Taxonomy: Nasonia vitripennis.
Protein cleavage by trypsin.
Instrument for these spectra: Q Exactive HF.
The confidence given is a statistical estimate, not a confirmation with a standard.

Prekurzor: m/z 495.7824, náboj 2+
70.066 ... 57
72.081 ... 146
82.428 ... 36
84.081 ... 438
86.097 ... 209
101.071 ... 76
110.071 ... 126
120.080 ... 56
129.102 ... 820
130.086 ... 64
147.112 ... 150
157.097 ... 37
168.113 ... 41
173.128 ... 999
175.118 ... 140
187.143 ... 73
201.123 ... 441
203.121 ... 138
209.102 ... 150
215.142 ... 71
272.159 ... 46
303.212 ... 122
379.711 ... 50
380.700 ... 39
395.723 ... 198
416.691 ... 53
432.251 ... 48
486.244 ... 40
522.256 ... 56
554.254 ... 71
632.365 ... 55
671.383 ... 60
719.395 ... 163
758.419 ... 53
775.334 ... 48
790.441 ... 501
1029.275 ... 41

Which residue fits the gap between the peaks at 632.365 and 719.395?
Subtraction gives 87.030, which matches the residue mass of serine (S) (87.032).

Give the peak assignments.
173.128  a2
790.441  y7
201.123  b2
84.081  immonium K-NH3
395.723  y7^2
719.395  y6
72.081  immonium V
175.118  y1
303.212  y2
632.365  y5
432.251  y3
272.159  b3

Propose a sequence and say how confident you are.
* TVASTVEKR 0.99

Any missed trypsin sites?
1 altogether: after K8.

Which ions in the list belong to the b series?
b2 and b3.

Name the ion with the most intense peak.
The peak at m/z 173.128 is the ion a2, which here means the first 2 residues (TV), charge 1+, minus CO.

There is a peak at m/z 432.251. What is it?
mz=432.251; ion=y3; description=the last 3 residues (EKR), charge 1+